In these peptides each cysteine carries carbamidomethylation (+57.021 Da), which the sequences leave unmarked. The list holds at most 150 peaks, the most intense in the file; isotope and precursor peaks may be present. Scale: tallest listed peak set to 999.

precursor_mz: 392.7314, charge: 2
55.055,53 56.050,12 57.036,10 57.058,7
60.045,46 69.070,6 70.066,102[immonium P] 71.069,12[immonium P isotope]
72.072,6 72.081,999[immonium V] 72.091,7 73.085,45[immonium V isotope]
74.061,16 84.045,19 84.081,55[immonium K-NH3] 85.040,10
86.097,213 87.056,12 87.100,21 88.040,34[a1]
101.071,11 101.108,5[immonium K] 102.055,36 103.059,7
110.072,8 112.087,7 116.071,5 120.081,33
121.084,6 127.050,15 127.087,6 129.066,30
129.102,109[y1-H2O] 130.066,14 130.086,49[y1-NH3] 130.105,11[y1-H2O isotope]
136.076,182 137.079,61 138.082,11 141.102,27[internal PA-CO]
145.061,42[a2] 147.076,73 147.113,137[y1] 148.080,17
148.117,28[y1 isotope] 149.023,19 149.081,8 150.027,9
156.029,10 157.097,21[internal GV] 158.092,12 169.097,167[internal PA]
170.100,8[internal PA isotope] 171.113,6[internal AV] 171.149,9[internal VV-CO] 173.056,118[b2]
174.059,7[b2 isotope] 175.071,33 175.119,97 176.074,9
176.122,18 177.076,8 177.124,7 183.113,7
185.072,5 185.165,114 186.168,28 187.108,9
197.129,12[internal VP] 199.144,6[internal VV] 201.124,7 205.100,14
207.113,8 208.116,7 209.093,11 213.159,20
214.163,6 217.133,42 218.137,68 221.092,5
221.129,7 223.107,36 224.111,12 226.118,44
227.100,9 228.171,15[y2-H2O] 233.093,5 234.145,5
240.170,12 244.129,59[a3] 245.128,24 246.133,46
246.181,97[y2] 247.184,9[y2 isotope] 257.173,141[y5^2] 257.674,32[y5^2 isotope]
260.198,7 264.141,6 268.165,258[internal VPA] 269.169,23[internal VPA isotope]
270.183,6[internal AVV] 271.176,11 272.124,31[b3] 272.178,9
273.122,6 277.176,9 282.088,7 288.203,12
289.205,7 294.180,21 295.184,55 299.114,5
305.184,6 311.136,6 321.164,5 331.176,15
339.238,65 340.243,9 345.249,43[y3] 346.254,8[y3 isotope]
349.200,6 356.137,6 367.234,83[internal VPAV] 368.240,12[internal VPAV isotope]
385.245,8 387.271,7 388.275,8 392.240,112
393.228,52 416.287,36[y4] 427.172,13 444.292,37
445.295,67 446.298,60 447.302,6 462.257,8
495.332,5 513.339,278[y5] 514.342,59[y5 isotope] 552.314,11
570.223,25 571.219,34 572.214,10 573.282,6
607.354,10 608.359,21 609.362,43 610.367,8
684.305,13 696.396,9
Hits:
  DGVPAVVK, almost certain, 99%
Monoisotopic mass: 783.4491 Da
Cleavages seen: 6 of 7
Protein: Large ribosomal subunit protein uL2 (rplB, D8E058)
Organism: Segatella baroniae
Precursor neutral mass: 783.448 Da
Stretches of unproven order: D1-G2

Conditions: The sample was prepared from Segatella baroniae B14. Prevotella bryantii B14 was grown anaerobically with or without monensin (ethanol vehicle control) and sampled over 72 h for label-free proteomics. The design compares monensin-treated and control cultures across time points, with triplicate cultures. Protein extraction, SDS-PAGE, in-gel tryptic digest, STAGE tips; nano-LC (C18, 110 min gradient) on Q Exactive HF-X, label-free quantification with MaxQuant. enzyme=trypsin. Fragmentation was carried out by HCD.